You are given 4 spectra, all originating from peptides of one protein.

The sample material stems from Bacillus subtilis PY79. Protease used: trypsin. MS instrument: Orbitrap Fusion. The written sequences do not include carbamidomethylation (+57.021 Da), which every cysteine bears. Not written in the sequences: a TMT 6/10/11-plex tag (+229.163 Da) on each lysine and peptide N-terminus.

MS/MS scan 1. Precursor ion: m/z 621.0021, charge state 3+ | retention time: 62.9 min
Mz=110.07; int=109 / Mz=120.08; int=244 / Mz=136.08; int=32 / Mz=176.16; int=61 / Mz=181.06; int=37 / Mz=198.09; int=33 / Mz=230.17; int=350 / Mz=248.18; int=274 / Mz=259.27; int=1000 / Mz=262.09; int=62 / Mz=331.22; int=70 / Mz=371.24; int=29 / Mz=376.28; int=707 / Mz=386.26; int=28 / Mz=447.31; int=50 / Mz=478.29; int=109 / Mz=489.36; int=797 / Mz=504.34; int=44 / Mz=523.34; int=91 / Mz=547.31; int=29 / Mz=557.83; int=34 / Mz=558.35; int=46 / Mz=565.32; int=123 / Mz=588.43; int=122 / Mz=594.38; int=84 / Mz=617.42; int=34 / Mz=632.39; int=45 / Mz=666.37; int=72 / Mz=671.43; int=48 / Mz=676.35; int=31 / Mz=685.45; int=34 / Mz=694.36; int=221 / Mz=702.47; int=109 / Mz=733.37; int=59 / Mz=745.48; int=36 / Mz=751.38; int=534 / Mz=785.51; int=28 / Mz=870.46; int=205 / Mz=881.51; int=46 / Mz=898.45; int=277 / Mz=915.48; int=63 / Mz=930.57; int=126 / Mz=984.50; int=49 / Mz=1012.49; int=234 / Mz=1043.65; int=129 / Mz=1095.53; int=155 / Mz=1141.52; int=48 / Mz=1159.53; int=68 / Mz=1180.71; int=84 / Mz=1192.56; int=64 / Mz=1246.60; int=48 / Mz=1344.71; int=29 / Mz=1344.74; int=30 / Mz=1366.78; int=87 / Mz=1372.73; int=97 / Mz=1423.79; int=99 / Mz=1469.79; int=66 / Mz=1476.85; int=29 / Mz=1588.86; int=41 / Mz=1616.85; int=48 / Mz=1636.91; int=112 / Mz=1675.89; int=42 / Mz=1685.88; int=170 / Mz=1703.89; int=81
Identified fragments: 376.28 [y(1) +K], 489.36 [y(2) +I], 588.43 [y(3) +V], 702.47 [y(4) +N], 331.22 [b(1) +T], 478.29 [b(2) +F], 565.32 [b(3) +S], 694.36 [b(4) +E], 751.38 [b(5) +G], 898.45 [b(6) +F], 1012.49 [b(7) +N], 1159.53 [b(8) +M(ox)], 685.45 [y(4)-NH3], 785.51 [y(5)-CH4SO], 547.31 [b(3)-H2O], 676.35 [b(4)-H2O], 733.37 [b(5)-H2O], 1095.53 [b(8)-CH4SO], 1141.52 [b(8)-H2O], 666.37 [a(4)], 870.46 [a(6)], 984.50 [a(7)], 262.09 [internal-NM(ox)], 120.08 [F immonium], 230.17 [tag ion]
Possible sequences:
#1 TFSEGFNM(ox)NVIK, probability 99%

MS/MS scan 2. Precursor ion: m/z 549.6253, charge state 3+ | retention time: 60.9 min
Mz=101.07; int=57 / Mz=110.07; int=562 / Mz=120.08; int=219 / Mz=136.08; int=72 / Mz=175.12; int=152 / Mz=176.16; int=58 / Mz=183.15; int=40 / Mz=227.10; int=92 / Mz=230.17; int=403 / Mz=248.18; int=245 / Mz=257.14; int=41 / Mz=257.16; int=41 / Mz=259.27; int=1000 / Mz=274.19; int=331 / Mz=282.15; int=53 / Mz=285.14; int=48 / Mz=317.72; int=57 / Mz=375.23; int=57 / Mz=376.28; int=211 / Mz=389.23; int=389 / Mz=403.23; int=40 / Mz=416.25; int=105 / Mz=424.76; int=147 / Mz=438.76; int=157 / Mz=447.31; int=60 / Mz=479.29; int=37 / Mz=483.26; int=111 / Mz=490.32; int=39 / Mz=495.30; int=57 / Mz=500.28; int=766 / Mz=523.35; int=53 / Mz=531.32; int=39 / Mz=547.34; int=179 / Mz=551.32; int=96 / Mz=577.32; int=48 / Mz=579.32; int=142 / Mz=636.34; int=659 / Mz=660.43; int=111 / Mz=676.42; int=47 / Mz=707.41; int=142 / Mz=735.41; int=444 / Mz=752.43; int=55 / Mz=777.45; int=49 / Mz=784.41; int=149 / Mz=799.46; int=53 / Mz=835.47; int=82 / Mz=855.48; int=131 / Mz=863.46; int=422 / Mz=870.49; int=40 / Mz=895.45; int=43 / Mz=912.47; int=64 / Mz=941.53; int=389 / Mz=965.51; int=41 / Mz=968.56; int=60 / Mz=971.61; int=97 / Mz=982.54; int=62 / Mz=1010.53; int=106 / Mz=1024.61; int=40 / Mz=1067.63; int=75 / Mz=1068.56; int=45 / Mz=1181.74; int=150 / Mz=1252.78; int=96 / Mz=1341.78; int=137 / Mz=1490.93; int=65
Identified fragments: 175.12 [y(1) +R], 274.19 [y(2) +V], 403.23 [y(3) +E], 500.28 [y(4) +P], 784.41 [y(6) +FH], 912.47 [y(7) +Q], 1068.56 [y(9) +GV], 416.25 [b(1) +W], 579.32 [b(2) +Y], 636.34 [b(3) +G], 735.41 [b(4) +V], 863.46 [b(5) +Q], 1010.53 [b(6) +F], 257.16 [y(2)-NH3], 483.26 [y(4)-NH3], 895.45 [y(7)-NH3], 551.32 [a(2)], 707.41 [a(4)], 835.47 [a(5)], 982.54 [a(6)], 227.10 [internal-PE], 257.14 [internal-FH-CO], 285.14 [internal-FH], 101.07 [Q immonium], 110.07 [H immonium], 120.08 [F immonium], 136.08 [Y immonium], 230.17 [tag ion]
Possible sequences:
#1 WYGVQFHPEVR, probability 99%

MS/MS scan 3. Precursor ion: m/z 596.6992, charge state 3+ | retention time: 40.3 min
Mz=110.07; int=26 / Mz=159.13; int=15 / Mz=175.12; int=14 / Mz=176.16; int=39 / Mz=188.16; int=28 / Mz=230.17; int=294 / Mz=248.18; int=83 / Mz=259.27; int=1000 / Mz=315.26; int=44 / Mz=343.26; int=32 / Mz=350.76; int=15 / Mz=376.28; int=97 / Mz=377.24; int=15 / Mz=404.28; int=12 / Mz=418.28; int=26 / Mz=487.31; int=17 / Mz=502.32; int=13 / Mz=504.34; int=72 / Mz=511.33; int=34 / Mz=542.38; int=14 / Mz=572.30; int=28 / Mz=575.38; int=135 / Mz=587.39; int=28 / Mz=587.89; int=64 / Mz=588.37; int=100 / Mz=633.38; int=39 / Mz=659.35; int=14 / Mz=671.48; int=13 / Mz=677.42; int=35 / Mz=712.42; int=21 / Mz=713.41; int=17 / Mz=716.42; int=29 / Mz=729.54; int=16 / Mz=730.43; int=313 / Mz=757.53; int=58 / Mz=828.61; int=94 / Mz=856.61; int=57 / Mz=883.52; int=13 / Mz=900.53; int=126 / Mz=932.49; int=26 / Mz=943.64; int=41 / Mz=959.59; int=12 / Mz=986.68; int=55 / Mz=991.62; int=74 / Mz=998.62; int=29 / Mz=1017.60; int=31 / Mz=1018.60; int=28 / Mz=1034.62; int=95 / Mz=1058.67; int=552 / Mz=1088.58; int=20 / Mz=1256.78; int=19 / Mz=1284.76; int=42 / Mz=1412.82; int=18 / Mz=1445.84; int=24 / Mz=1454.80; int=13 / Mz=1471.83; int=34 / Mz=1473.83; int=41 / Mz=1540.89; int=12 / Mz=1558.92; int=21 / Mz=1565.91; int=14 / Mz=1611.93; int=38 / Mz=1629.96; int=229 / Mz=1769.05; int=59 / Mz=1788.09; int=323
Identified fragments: 376.28 [y(1) +K], 504.34 [y(2) +Q], 633.38 [y(3) +E], 730.43 [y(4) +P], 932.49 [y(6) +SD], 1088.58 [y(8) +GV], 1445.84 [y(9) +K], 343.26 [b(1) +L], 350.76 [b(2)^2 +K], 757.53 [b(3) +G], 856.61 [b(4) +V], 943.64 [b(5) +S], 1058.67 [b(6) +D], 1284.76 [b(8) +PE], 1412.82 [b(9) +Q], 487.31 [y(2)-NH3], 712.42 [y(4)-H2O], 713.41 [y(4)-NH3], 315.26 [a(1)], 729.54 [a(3)], 828.61 [a(4)], 1788.09 [precursor], 230.17 [tag ion]
Possible sequences:
#1 LKGVSDPEQK, probability 99%

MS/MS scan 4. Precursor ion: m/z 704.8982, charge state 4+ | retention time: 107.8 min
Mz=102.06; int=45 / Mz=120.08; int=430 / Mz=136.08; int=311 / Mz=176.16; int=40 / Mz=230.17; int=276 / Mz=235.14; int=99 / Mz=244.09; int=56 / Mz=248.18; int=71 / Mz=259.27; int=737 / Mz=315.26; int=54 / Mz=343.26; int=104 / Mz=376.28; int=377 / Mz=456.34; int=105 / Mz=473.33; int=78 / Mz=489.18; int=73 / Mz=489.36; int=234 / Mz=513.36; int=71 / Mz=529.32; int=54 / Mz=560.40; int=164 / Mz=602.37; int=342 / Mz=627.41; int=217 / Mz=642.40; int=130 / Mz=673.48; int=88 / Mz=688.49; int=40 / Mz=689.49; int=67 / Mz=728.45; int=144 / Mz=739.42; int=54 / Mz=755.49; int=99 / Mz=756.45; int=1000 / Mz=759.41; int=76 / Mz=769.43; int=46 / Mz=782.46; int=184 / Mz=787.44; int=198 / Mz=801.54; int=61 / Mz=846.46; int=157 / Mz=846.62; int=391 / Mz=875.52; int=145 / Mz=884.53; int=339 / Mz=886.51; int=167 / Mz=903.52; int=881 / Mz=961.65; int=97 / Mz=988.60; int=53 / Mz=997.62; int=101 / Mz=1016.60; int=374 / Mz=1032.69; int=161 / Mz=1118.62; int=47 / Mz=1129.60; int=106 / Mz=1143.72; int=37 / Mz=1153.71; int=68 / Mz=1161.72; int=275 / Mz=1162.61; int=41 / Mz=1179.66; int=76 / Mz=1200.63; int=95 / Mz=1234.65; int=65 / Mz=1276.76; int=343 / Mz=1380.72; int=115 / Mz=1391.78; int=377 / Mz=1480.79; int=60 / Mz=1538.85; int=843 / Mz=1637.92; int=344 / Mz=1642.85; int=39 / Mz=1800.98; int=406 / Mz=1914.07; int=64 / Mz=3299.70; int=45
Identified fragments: 376.28 [y(1) +K], 489.36 [y(2) +L], 846.62 [y(3) +K], 961.65 [y(4) +D], 1032.69 [y(5) +A], 1161.72 [y(6) +E], 1276.76 [y(7) +D], 1391.78 [y(8) +D], 1538.85 [y(9) +F], 1637.92 [y(10) +V], 1800.98 [y(11) +Y], 1914.07 [y(12) +I], 343.26 [b(1) +I], 456.34 [b(2) +I], 513.36 [b(3) +G], 627.41 [b(4) +N], 756.45 [b(5) +E], 903.52 [b(6) +F], 1016.60 [b(7) +I], 1179.66 [b(8) +Y], 1143.72 [y(6)-H2O], 739.42 [b(5)-NH3], 315.26 [a(1)], 728.45 [a(5)], 875.52 [a(6)], 988.60 [a(7)], 244.09 [internal-NE], 102.06 [E immonium], 120.08 [F immonium], 136.08 [Y immonium], 230.17 [tag ion]
Possible sequences:
#1 IIGNEFIYVFDDEADKLK, probability 99%

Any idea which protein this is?
GMP synthase [glutamine-hydrolyzing] (guaA, P29727).

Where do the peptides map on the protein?
WYGVQFHPEVR (166-176), TFSEGFNMNVIK (267-278), LKGVSDPEQK (289-298), IIGNEFIYVFDDEADKLK (301-318).

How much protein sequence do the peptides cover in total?
51 of 513 residues; coverage 10%.